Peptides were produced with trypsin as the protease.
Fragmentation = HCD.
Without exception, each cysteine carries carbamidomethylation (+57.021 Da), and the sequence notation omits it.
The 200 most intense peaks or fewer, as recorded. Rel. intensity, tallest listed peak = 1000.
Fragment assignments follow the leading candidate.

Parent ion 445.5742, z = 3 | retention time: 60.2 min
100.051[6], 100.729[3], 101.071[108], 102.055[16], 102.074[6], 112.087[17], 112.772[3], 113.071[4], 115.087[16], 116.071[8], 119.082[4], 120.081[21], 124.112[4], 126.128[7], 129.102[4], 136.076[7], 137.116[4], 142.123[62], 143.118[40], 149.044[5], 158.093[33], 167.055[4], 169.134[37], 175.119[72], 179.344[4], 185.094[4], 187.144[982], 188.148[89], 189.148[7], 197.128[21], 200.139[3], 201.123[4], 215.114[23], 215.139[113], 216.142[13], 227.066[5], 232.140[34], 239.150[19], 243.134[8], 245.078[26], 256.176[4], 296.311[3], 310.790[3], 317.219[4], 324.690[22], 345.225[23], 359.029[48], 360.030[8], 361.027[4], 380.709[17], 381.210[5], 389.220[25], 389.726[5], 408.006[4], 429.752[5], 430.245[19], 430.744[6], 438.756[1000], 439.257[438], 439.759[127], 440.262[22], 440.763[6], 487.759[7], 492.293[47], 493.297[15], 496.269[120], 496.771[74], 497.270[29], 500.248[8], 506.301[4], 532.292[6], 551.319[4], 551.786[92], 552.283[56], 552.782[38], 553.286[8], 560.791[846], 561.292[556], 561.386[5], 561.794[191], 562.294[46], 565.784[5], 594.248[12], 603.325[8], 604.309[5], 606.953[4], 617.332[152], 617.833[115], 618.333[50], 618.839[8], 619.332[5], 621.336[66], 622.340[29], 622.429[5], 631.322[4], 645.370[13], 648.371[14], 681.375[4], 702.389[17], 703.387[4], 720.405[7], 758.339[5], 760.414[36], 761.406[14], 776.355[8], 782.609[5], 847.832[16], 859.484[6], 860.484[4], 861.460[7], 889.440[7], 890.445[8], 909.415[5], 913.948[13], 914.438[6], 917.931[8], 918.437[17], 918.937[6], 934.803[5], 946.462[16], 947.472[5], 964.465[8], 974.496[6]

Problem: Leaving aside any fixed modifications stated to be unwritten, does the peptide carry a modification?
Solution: The answer is no.

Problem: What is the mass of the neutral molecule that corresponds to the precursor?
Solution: Applying (m/z − 1.00728) × 3 yields 1333.701 Da.

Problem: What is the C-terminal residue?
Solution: It is arginine (R).

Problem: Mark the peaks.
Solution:
175.119  y1 +R
232.140  y2 +G
345.225  y3 +L
492.293  y4 +F
621.336  y5 +E
389.220  y6++ +R
438.756  y7++ +V
496.269  y8++ +D
560.791  y9++ +E
617.332  y10++ +I
215.139  b2 +TI
158.093  y1-NH3
215.114  y2-NH3
603.325  y5-H2O
604.309  y5-NH3
760.414  y6-NH3
380.709  y6-NH3++
859.484  y7-NH3
429.752  y7-H2O++
430.245  y7-NH3++
974.496  y8-NH3
487.759  y8-NH3++
551.786  y9-H2O++
197.128  b2-H2O
187.144  a2
227.066  int. ED-H2O
243.134  int. IE
245.078  int. ED
256.176  int. VR
500.248  int. EDVR
102.055  imm E
112.087  imm R-NH3
120.081  imm F
188.148  a2 isotope
216.142  b2 isotope
381.210  y6-NH3++ isotope
430.744  y7-NH3++ isotope
439.257  y7++ isotope
439.759  y7++ 2nd isotope
440.262  y7++ 3rd isotope
493.297  y4 isotope
496.771  y8++ isotope
497.270  y8++ 2nd isotope
552.283  y9-H2O++ isotope
552.782  y9-H2O++ 2nd isotope
553.286  y9-H2O++ 3rd isotope
561.292  y9++ isotope
561.794  y9++ 2nd isotope
562.294  y9++ 3rd isotope
617.833  y10++ isotope
618.333  y10++ 2nd isotope
618.839  y10++ 3rd isotope
622.340  y5 isotope
860.484  y7-NH3 isotope

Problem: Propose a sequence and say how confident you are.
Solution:
1. TIEDVREFLGR (confidence 0.99)

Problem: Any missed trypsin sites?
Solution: Missed after R6; count 1.

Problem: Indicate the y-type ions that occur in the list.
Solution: y1, y2, y3, y4, y5, y6, y7, y8, y9 and y10.